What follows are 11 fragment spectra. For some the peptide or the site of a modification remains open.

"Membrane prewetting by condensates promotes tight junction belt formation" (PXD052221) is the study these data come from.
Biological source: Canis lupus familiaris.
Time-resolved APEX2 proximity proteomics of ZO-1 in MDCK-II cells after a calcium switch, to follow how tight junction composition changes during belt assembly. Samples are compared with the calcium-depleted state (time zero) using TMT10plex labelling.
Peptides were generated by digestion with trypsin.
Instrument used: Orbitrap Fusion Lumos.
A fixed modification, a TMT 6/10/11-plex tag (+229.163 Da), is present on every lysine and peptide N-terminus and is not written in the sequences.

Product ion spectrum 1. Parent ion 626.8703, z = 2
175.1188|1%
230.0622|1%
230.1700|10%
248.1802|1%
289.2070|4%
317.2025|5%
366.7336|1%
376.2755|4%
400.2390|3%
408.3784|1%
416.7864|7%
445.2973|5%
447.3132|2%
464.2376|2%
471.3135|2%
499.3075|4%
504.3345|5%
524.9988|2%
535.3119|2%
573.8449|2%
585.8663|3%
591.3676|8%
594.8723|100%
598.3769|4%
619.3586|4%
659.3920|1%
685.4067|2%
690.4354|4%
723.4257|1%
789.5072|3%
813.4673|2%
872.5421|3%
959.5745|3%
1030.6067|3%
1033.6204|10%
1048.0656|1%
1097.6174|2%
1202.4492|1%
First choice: SM[+15.9949]VVSGAK (0.99)
Elemental formula: C48[13C]8H99N11[15N]2O16S; Calculated mass: 1251.7263 Da; Matched intensity: 75%
Annotation:
230.1700: intact tag
289.2070: a1
317.2025: b1
376.2755: y1
400.2390: b2-CH4SO
447.3132: y2
464.2376: b2
499.3075: b3-CH4SO
504.3345: y3
535.3119: a3
591.3676: y4
594.8723: precursor-CH4SO++
598.3769: b4-CH4SO
685.4067: b5-CH4SO
690.4354: y5
789.5072: y6
813.4673: b7-CH4SO
872.5421: y7-CH4SO

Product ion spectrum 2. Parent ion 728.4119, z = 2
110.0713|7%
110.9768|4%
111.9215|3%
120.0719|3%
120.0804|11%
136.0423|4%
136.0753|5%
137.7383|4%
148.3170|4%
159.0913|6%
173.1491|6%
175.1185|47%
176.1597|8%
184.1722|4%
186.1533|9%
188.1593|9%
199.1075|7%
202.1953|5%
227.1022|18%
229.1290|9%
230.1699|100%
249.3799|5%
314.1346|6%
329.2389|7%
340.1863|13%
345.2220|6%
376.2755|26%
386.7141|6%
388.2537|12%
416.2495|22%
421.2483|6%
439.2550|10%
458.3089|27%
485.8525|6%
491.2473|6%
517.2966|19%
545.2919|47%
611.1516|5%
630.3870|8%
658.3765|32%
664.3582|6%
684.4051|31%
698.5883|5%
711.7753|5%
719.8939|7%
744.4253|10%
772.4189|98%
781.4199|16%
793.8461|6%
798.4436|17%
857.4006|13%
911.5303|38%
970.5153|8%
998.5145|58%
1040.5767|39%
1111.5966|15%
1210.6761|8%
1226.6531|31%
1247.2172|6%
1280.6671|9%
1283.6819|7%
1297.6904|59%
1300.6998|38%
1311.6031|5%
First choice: WELNPEIVAR (0.99)
Elemental formula: C64[13C]4H107N16[15N]O18; Calculated mass: 1454.8085 Da; Matched intensity: 67%
Annotation:
159.0913: imm W
175.1185: y1
199.1075: int PE-CO
227.1022: int PE
229.1290: y2-NH3
230.1699: intact tag
340.1863: int PEI
345.2220: y3
388.2537: a1
416.2495: b1
439.2550: int PEIV
458.3089: y4
517.2966: a2
545.2919: b2
630.3870: a3
658.3765: b3
684.4051: y6
719.8939: precursor-NH3++
744.4253: a4
772.4189: b4
781.4199: y7-NH3
798.4436: y7
911.5303: y8
970.5153: a6
998.5145: b6
1040.5767: y9
1111.5966: b7
1210.6761: b8

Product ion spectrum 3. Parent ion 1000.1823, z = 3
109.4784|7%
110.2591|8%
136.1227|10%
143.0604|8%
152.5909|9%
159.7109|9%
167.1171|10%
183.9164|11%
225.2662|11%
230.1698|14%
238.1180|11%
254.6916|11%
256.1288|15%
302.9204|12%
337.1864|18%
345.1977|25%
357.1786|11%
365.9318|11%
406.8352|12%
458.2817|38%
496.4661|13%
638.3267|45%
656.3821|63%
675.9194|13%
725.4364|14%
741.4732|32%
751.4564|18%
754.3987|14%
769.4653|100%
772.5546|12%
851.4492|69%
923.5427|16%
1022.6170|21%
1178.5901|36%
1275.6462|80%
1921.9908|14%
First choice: DLPTIPGVTSPASEEPPTEPSQNHLR (0.90)
Elemental formula: C127[13C]4H209N34[15N]O45; Calculated mass: 2997.5246 Da; Matched intensity: 74%
Annotation:
230.1698: intact tag
238.1180: int SPA-H2O
256.1288: int SPA
345.1977: b1
357.1786: int TSPA
458.2817: b2
638.3267: y11++
656.3821: b4
741.4732: a5
751.4564: b5-H2O
754.3987: y6
769.4653: b5
851.4492: y7
923.5427: b7
1022.6170: b8
1178.5901: y10
1275.6462: y11

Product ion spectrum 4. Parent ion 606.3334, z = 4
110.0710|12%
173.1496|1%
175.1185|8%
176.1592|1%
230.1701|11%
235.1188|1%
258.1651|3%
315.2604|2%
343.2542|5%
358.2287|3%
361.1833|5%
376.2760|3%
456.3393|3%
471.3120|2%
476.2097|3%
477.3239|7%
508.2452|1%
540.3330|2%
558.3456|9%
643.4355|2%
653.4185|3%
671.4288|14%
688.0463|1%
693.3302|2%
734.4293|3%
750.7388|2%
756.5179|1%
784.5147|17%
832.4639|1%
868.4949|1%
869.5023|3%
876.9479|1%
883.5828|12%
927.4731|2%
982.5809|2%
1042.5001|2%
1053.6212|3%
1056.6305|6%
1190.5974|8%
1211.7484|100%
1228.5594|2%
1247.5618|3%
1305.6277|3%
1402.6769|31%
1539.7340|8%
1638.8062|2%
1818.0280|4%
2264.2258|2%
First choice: QLSILVHPDKNQDDADR (0.99)
Elemental formula: C98[13C]8H174N28[15N]2O34; Calculated mass: 2421.3018 Da; Matched intensity: 50%
Annotation:
110.0710: imm H
175.1185: y1
230.1701: intact tag
235.1188: int HP
358.2287: b1
361.1833: y3
471.3120: b2
476.2097: y4
540.3330: b3-H2O
558.3456: b3
643.4355: a4
653.4185: b4-H2O
671.4288: b4
688.0463: b14+++
693.3302: y10-NH3++
756.5179: a5
784.5147: b5
883.5828: b6
927.4731: int PDKNQD
1190.5974: y8
1305.6277: y9
1402.6769: y10
1539.7340: y11
1638.8062: y12

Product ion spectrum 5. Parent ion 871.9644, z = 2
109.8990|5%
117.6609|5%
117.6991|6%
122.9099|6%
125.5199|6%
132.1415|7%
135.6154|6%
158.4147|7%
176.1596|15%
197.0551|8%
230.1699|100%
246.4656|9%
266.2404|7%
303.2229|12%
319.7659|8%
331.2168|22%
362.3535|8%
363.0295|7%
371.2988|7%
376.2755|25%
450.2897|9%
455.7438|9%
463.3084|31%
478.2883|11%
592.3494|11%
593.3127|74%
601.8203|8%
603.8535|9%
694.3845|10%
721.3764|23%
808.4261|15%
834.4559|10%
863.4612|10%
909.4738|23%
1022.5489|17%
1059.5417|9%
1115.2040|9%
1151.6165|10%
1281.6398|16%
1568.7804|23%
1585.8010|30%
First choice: TFDQLTSEESK (0.99)
Elemental formula: C70[13C]8H125N15[15N]2O27; Calculated mass: 1741.9140 Da; Matched intensity: 61%
Annotation:
230.1699: intact tag
303.2229: a1
331.2168: b1
376.2755: y1
450.2897: a2
463.3084: y2
478.2883: b2
592.3494: y3
593.3127: b3
721.3764: b4
808.4261: y5
834.4559: b5
863.4612: precursor-NH3++
909.4738: y6
1022.5489: b7

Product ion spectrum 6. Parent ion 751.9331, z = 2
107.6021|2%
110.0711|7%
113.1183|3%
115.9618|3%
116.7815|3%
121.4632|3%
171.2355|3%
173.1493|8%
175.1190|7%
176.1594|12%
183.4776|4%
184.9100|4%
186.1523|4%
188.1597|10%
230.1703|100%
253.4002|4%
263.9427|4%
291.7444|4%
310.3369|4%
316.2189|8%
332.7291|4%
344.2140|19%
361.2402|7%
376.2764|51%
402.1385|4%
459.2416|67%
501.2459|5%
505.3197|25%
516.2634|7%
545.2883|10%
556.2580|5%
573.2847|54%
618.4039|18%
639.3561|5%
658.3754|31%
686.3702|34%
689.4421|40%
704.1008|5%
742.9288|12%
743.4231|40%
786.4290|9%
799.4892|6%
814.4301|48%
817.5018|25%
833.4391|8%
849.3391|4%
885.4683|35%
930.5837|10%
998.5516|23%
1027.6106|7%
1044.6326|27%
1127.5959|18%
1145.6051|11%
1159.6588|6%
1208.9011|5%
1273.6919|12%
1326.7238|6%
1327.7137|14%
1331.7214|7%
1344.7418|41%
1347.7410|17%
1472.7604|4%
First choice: NDNIQALEK (0.99)
Elemental formula: C59[13C]8H113N15[15N]2O21; Calculated mass: 1501.8506 Da; Matched intensity: 74%
Annotation:
230.1703: intact tag
316.2189: a1
344.2140: b1
376.2764: y1
459.2416: b2
505.3197: y2
545.2883: a3
556.2580: b3-NH3
573.2847: b3
618.4039: y3
658.3754: a4
686.3702: b4
689.4421: y4
742.9288: precursor-H2O++
743.4231: precursor-NH3++
786.4290: a5
799.4892: y5-H2O
814.4301: b5
817.5018: y5
885.4683: b6
930.5837: y6
998.5516: b7
1027.6106: y7-NH3
1044.6326: y7
1127.5959: b8
1159.6588: y8

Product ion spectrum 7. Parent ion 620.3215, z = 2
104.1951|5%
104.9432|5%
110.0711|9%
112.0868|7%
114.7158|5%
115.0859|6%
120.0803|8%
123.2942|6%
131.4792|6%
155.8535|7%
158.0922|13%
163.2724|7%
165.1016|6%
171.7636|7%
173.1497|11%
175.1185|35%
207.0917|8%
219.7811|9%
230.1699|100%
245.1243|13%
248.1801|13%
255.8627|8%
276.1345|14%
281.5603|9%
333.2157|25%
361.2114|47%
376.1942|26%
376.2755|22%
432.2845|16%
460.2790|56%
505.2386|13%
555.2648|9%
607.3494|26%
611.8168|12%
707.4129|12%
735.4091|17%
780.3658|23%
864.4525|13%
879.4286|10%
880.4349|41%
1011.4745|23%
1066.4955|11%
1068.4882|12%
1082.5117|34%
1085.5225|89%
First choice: MVFQENSR (0.99)
Elemental formula: C50[13C]4H87N14[15N]O16S; Calculated mass: 1238.6280 Da; Matched intensity: 57%
Annotation:
112.0868: imm R-NH3
120.0803: imm F
158.0922: y1-NH3
175.1185: y1
230.1699: intact tag
245.1243: y2-NH3
276.1345: int FQ
333.2157: a1
361.2114: b1
376.1942: y3
432.2845: a2
460.2790: b2
505.2386: y4
607.3494: b3
611.8168: precursor-NH3++
707.4129: a4
735.4091: b4
780.3658: y6
864.4525: b5
879.4286: y7

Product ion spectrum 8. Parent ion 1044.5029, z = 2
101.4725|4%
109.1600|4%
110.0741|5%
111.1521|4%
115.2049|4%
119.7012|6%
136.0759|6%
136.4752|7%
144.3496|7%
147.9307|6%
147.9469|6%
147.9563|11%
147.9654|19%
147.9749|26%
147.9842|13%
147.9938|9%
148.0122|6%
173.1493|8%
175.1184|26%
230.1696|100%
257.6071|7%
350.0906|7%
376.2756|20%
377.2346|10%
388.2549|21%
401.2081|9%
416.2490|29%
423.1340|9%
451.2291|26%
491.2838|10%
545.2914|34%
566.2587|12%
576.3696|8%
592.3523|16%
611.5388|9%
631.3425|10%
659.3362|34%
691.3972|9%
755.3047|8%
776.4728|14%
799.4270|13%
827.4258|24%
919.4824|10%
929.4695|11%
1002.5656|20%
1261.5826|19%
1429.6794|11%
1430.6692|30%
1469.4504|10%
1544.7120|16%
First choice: WENPAPNNAGLEDFER (0.90)
Elemental formula: C89[13C]4H135N24[15N]O30; Calculated mass: 2086.9911 Da; Matched intensity: 48%
Annotation:
175.1184: y1
230.1696: intact tag
388.2549: a1
416.2490: b1
451.2291: y3
545.2914: b2
566.2587: y4
631.3425: a3
659.3362: b3
799.4270: a5
827.4258: b5
1261.5826: y11
1429.6794: y13

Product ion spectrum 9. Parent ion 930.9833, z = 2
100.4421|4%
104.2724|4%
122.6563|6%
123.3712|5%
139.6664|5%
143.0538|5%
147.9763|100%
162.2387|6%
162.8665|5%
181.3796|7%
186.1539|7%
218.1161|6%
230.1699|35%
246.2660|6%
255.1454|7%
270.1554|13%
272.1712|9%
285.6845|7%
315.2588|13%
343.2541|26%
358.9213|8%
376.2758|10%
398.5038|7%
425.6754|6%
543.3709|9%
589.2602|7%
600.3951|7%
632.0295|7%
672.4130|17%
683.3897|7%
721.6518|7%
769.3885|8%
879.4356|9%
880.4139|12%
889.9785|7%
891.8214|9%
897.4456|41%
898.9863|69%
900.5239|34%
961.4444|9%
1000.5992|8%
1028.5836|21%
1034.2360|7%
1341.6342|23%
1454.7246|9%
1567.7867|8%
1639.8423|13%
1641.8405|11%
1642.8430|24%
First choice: LLSELDQPSTEM[+15.9949]PR (0.90)
Elemental formula: C76[13C]4H134N19[15N]O28S; Calculated mass: 1859.9502 Da; Matched intensity: 47%
Annotation:
230.1699: intact tag
255.1454: y2-NH3
272.1712: y2
315.2588: a1
343.2541: b1
543.3709: b3
672.4130: b4
769.3885: y7-CH4SO
897.4456: y8-CH4SO
898.9863: precursor-CH4SO++
900.5239: b6
961.4444: y8
1028.5836: b7
1341.6342: y12-CH4SO

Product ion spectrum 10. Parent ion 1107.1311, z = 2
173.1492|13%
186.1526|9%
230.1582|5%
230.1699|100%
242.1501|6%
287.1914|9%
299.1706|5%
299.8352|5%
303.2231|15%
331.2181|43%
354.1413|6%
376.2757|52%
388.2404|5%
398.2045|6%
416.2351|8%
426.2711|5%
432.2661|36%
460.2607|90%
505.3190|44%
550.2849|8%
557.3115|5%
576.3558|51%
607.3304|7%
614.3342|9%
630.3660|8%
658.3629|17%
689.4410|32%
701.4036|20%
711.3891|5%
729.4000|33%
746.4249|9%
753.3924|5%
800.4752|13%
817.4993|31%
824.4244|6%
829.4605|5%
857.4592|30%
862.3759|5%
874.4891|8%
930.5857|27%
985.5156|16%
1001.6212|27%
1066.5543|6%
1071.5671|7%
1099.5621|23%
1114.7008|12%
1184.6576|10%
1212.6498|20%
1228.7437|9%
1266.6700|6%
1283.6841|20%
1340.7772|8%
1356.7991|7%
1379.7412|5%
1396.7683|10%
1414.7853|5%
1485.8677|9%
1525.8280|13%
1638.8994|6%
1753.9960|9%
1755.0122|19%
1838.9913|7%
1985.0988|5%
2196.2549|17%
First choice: TEPTAQQNLALQLAEK (0.99)
Elemental formula: C91[13C]8H167N23[15N]2O31; Calculated mass: 2212.2469 Da; Matched intensity: 79%
Annotation:
230.1699: intact tag
242.1501: int LQ
299.1706: int NLA
303.2231: a1
331.2181: b1
376.2757: y1
398.2045: int PTAQ
426.2711: int LALQ
432.2661: a2
460.2607: b2
505.3190: y2
557.3115: b3
576.3558: y3
630.3660: a4
658.3629: b4
689.4410: y4
701.4036: a5
711.3891: b5-H2O
729.4000: b5
800.4752: y5-NH3
817.4993: y5
829.4605: a6
857.4592: b6
930.5857: y6
985.5156: b7
1001.6212: y7
1071.5671: a8
1099.5621: b8
1114.7008: y8
1212.6498: b9
1228.7437: y9
1283.6841: b10
1356.7991: y10
1379.7412: b11-NH3
1396.7683: b11
1753.9960: y14

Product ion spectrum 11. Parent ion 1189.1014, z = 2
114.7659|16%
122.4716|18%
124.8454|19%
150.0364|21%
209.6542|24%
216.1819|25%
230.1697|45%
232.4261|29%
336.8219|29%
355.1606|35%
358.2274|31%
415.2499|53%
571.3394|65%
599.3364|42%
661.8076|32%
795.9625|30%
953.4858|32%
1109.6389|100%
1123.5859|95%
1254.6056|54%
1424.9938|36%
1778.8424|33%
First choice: GAGPSPGEAATEPAGGPQEQALR (0.60)
Annotation:
230.1697: intact tag
355.1606: int PQE
358.2274: b2
415.2499: b3
571.3394: a5
599.3364: b5
953.4858: b9
1123.5859: y11
1254.6056: b12
1778.8424: y18